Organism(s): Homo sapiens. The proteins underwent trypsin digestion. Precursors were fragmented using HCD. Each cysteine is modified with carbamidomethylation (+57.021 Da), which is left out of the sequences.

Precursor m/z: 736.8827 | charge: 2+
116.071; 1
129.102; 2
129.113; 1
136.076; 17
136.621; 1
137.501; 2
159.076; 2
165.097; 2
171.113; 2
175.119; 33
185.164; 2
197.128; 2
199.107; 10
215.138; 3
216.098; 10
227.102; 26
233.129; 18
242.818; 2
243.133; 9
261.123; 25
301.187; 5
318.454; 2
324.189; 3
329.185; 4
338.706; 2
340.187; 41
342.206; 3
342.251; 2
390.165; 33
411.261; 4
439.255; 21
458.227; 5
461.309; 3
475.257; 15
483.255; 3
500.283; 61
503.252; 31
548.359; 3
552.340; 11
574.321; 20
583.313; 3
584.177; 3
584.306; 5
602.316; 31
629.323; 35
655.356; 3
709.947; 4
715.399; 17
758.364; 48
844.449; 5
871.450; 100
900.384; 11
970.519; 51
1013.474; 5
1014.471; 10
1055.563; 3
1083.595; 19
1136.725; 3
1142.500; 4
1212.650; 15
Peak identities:
* 175.119 = y1 +R
* 500.283 = y4 +PLD
* 629.323 = y5 +Q[Deamidated]
* 758.364 = y6 +E
* 871.450 = y7 +L
* 970.519 = y8 +V
* 1083.595 = y9 +L
* 1212.650 = y10 +E
* 655.356 = y11++ +P
* 261.123 = b2 +YP
* 390.165 = b3 +E
* 503.252 = b4 +L
* 602.316 = b5 +V
* 715.399 = b6 +L
* 844.449 = b7 +E
* 483.255 = y4-NH3
* 584.306 = b5-H2O
* 233.129 = a2
* 475.257 = a4
* 574.321 = a5
* 199.107 = int. PE-CO
* 215.138 = int. EL-CO
* 227.102 = int. PE
* 243.133 = int. EL
* 340.187 = int. PEL
* 439.255 = int. PELV
* 552.340 = int. PELVL
* 129.113 = imm. R
* 136.076 = imm. Y
First choice: YPELVLEQ[Deamidated]PLDR
ID confidence: confident
PTMs: deamidation on Q8
Error: -3.4 ppm
Matched intensity: 87%
Bond coverage: 9 of 11
Species: Homo sapiens
Neutral mass: 1471.751 Da
Order not shown by the fragments: P9-D11